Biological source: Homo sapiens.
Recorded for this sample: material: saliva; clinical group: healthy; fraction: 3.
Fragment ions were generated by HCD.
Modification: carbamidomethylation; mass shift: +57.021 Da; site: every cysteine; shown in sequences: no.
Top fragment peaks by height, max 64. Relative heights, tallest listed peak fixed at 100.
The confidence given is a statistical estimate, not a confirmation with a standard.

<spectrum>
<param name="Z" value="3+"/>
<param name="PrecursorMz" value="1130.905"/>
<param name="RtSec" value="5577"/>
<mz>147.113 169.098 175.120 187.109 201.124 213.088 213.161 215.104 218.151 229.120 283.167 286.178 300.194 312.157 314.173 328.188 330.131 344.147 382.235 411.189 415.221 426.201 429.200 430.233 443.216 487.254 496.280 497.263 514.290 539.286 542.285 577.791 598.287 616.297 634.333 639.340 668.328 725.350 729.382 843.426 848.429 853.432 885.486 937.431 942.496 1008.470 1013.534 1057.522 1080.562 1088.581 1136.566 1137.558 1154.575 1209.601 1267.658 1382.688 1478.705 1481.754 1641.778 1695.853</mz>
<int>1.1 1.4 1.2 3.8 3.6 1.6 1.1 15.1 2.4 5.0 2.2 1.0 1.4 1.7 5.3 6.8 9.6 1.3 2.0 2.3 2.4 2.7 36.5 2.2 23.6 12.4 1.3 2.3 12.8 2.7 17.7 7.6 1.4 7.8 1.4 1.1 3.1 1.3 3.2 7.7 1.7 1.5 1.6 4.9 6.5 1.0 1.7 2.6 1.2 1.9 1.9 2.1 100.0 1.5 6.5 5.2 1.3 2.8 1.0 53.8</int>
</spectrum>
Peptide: (carb)-VDVKLPKADVDVSGPKMDAEVPDVNIEGPDAK, probability 0.55; or VDVKLPKADVDVSGPK(carb)MDAEVPDVNIEGPDAK, probability 0.20; or VDVK(carb)LPKADVDVSGPKMDAEVPDVNIEGPDAK, probability 0.10; or VDVKLPK(carb)ADVDVSGPKMDAEVPDVNIEGPDAK, probability 0.05
Protein: Neuroblast differentiation-associated protein AHNAK (AHNAK, Q09666) | Protein's organism: Homo sapiens | Observed mass: 3389.693 Da
Peaks accounted for for the leading candidate: {"147.113": "y1", "169.098": "int. VS-H2O", "187.109": "int. VS", "201.124": "y2-NH3", "213.088": "int. PD", "215.104": "int. DV", "218.151": "y2", "229.120": "int. EV", "312.157": "int. VPD", "314.173": "int. VDV", "330.131": "int. DVD", "426.201": "int. PDVN", "429.200": "int. DVDV", "430.233": "y4", "487.254": "y5", "496.280": "b9-H2O++", "539.286": "int. PDVNI", "577.791": "y11++", "598.287": "y6-H2O", "616.297": "y6", "668.328": "int. PDVNIE", "729.382": "y7", "843.426": "y8", "942.496": "y9", "1057.522": "y10", "1136.566": "y11-H2O", "1137.558": "y11-NH3", "1154.575": "y11", "1382.688": "y13"}